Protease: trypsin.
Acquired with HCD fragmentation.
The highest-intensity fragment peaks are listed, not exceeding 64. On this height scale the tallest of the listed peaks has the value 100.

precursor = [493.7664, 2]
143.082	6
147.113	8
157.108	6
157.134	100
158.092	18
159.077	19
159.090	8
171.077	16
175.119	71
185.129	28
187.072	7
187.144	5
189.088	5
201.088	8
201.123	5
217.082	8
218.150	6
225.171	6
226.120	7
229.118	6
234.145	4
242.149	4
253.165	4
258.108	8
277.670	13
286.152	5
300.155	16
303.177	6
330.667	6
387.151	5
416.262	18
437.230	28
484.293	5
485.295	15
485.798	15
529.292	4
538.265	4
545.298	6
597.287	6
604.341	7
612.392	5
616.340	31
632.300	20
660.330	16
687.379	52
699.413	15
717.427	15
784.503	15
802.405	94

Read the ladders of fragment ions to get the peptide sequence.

For the precursor at m/z 493.7664 in charge state 2+, the neutral mass is 985.518 Da.

Reading from the C-terminal end, the y series starts at water plus a proton (19.018):
y1 175.119: +156.101 = R
y2 303.177: +128.058 = Q
y3 416.262: +113.085 = L/I
y4 545.298: +129.036 = E
y5 616.340: +71.042 = A
y6 687.379: +71.039 = A
y7 802.405: +115.026 = D
MH+ minus the last y ion: 184.12 = perhaps A + L/I (order unknown)

b ladder from the N-terminus, baseline proton = 1.007:
b2 185.129: +184.122 = perhaps A + L/I (order unknown)
b3 300.155: +115.026 = D

Putting the steps together: {184.122}DAAELQR. This is not a full sequence. Each L may be isoleucine.

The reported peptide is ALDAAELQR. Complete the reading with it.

AL accounts for the 184.122 gap (calc. 184.121).
Whole peptide: calculated 985.519 Da, measured 985.518.

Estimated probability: 99%
Labelled peaks: 175.119 -> y1, 303.177 -> y2, 416.262 -> y3, 545.298 -> y4, 616.340 -> y5, 687.379 -> y6, 802.405 -> y7, 185.129 -> b2, 300.155 -> b3, 157.108 -> y1-H2O, 158.092 -> y1-NH3, 286.152 -> y2-NH3, 157.134 -> a2, 143.082 -> int AA, 159.077 -> int DA-CO, 187.072 -> int DA, 201.088 -> int AE, 201.123 -> int LD-CO, 229.118 -> int LD, 242.149 -> int LQ, 258.108 -> int DAA, 387.151 -> int DAAE